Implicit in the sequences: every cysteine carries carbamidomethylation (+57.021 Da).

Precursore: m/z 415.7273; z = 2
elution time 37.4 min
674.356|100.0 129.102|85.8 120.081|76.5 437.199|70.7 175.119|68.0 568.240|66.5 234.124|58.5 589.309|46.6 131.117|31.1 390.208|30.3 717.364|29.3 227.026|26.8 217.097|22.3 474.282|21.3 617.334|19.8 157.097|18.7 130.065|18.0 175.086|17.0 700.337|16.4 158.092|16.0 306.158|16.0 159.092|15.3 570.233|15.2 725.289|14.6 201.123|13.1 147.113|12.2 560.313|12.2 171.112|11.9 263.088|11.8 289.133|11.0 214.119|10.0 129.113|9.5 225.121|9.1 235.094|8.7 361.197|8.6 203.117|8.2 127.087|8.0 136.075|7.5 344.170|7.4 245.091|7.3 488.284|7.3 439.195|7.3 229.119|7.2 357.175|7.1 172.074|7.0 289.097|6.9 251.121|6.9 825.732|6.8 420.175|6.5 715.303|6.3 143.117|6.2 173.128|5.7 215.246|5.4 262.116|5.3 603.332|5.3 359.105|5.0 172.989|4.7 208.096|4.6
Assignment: GVAEQK[+43.0058]R - 85%
Mods: carbamylation on K6 | Error: -0.7 ppm | Backbone bonds with an ion: 3 of 6 | Residues the ladder does not order: G1-V2, A3-E4, Q5-K6
Matched peaks: a2 at 129.10 | immonium R at 129.11 | b2 at 157.10 | y1-NH3 at 158.09 | y1 at 175.12 | b4 at 357.18 | y3 at 474.28 | y5 at 674.36

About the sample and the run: Taxon: Homo sapiens. Experimental condition: strain: HepG2-NTCP-K7; material: cell extract; time: 5 min; extract: streptavidin bead pull-down, urea elution. Proteolysis was carried out with trypsin. Acquired on Orbitrap Exploris 480 with HCD.